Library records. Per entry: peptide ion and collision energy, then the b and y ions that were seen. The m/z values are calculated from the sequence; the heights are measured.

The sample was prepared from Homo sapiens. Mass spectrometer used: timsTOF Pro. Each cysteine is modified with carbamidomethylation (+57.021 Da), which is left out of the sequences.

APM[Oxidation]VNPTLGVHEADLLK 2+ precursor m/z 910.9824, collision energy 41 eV
260.197 74 y2
316.133 70 b3
373.281 78 y3
415.201 100 b4
488.308 52 y4
529.244 83 b5
559.345 32 y5
626.297 23 b6
688.388 88 y6
727.344 46 b7
825.446 54 y7
840.428 48 b8
924.515 75 y8
981.536 51 y9
996.518 26 b10
1094.620 55 y10
1133.577 32 b11
1195.668 68 y11
1292.721 47 y12
1406.764 25 y13
1505.832 39 y14

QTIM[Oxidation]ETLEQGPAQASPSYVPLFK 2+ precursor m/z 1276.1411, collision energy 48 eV
504.318 100 y4
603.386 61 y5
766.450 24 y6
950.535 36 y8
1461.774 52 y14

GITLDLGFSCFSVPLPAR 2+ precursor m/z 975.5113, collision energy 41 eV
272.160 40 b3
343.209 55 y3
385.245 23 b4
456.293 25 y4
500.271 29 b5
553.346 100 y5
613.356 29 b6
652.414 21 y6
670.377 42 b7
739.446 40 y7
817.445 16 b8
886.515 21 y8
904.477 6 b9
1046.545 11 y9
1133.577 30 y10
1298.609 23 b12
1337.667 15 y12
1397.677 6 b13
1450.751 14 y13
1565.778 6 y14
1607.814 28 b15

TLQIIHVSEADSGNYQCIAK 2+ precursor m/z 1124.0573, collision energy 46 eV
343.198 100 b3
456.282 100 b4
619.323 36 y5
706.425 57 b6
805.493 35 b7
896.429 49 y7
1021.568 16 b9
1040.483 32 y9
1155.510 18 y10
1442.622 38 y13
1541.690 57 y14

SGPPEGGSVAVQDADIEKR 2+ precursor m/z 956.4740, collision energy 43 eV
242.114 54 b3
303.214 69 y2
432.257 76 y3
468.209 56 b5
525.230 69 b6
545.341 93 y4
582.252 45 b7
660.367 29 y5
669.284 100 b8
731.405 51 y6
768.352 85 b9
839.389 35 b10
846.432 30 y7
938.458 55 b11
974.490 64 y8
1066.516 22 b12
1073.559 53 y9
1144.596 73 y10
1181.543 31 b13
1243.664 15 y11
1252.580 60 b14
1330.696 30 y12
1367.607 26 b15
1444.739 12 y14
1573.782 72 y15
1670.834 57 y16

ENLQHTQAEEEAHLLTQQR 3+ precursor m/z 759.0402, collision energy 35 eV
431.236 41 y3
448.259 40 y7++
483.778 86 y8++
485.235 20 b4
645.368 56 y5
677.341 58 y11++
723.342 10 b6
758.452 49 y6
759.334 100 b13++
815.876 44 b14++
895.511 10 y7
895.943 38 y15++
959.972 81 y16++
966.548 37 y8
1016.514 61 y17++
1180.523 44 b10
1224.633 48 y10
1380.603 42 b12

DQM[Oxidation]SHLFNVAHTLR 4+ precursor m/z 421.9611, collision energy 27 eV
263.658 23 y4++
288.203 17 y2
299.177 25 y5++
348.711 18 y6++
389.251 56 y3
405.733 67 y7++
495.211 23 b8++
526.310 74 y4
580.264 26 b10++
597.347 100 y5
696.415 25 y6
810.458 25 y7
957.526 11 y8

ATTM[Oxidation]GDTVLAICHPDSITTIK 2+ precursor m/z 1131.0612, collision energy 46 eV
478.197 35 b5
575.376 50 y5
593.224 57 b6
662.408 48 y6
694.271 50 b7
793.340 63 b8
874.488 100 y8
906.424 30 b9
977.461 61 b10
1011.547 40 y9
1171.578 14 y10
1250.576 28 b12
1468.783 27 y13
1567.851 65 y14

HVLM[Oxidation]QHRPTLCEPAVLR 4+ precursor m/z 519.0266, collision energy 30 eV
237.135 49 b2
278.184 55 y5++
288.203 37 y2
350.219 34 b3
387.271 39 y3
458.309 100 y4
459.740 63 b7++
479.263 6 y8++
497.254 29 b4
555.361 75 y5
558.790 47 b9++
578.313 42 y10++
615.332 25 b10++
625.313 14 b5
656.364 41 y11++
684.404 26 y6
695.348 37 b11++
759.869 26 b12++
762.372 12 b6
844.435 36 y7
862.440 13 y14++
1155.619 24 y10

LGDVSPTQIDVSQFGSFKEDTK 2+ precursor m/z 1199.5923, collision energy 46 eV
472.240 100 b5
492.230 74 y4
911.447 36 y8
911.483 65 b9
1026.510 47 b10
1273.606 70 y11
1631.791 38 b16

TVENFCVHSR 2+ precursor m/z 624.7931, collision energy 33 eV
262.151 45 y2
330.166 42 b3
399.210 45 y3
444.209 39 b4
498.278 34 y4
591.277 39 b5
658.309 100 y5
751.308 37 b6
805.377 30 y6
919.420 46 y7
987.435 39 b8
1048.463 39 y8

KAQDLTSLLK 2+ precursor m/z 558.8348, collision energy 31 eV
260.197 82 y2
443.225 57 b4
460.313 36 y4
561.361 78 y5
674.445 89 y6
744.389 93 b7
789.472 64 y7
857.473 100 b8
917.530 28 y8
988.567 50 y9